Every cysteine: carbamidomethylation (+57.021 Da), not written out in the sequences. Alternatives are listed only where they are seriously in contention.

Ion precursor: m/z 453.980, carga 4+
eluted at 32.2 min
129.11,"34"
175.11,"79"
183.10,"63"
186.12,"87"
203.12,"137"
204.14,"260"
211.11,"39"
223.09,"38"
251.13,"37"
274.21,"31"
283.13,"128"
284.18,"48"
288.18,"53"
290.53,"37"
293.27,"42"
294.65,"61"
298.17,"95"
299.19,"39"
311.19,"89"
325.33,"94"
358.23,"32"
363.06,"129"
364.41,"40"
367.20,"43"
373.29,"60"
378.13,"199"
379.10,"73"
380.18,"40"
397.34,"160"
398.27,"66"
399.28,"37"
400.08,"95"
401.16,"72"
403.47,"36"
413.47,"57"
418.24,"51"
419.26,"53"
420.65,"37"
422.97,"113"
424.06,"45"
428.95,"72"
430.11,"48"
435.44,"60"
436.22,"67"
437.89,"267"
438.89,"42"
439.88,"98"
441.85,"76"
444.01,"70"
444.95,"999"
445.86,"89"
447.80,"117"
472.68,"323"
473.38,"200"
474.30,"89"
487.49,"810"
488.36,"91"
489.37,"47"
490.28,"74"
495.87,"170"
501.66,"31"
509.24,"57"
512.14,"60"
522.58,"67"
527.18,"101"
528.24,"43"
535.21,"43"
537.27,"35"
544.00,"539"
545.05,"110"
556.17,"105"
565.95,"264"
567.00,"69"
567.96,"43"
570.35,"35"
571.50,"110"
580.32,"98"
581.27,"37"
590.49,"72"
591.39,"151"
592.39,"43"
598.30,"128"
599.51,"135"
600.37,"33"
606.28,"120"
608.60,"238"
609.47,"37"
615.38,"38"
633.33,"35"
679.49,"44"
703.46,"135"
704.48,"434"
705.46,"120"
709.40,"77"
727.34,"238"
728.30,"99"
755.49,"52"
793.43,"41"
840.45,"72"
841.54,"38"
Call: FYESAEIVELHHPNK - confident
Formula: C83H121N21O25; Monoisotopic mass: 1811.8842 Da; Matched intensity: 29%; Cleavages seen: 8 of 14; Protein: 4-hydroxy-tetrahydrodipicolinate reductase (dapB, U1EUW9); Organism: Cutibacterium granulosum; Measured neutral mass: 1811.891 Da
What each peak is: a2 283.13, b2 311.19, y8 3+ 325.33, y3 358.23, y9 3+ 363.06, y7 2+ 437.89, y8 2+ 487.49, b4 527.18, b4 isotope 528.24, y9 2+ 544.00, b5-H2O 580.32, b5-H2O isotope 581.27, b10 2+ 591.39, b5 598.30, y10 2+ 608.60, b6 727.34, b7 840.45, b7 isotope 841.54

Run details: The biological material was derived from Cutibacterium granulosum DSM 20700. Proteolysis was carried out with trypsin. Instrument: Orbitrap Fusion Lumos (fragmentation by CID). Expect fragment mass errors of up to 0.5 m/z.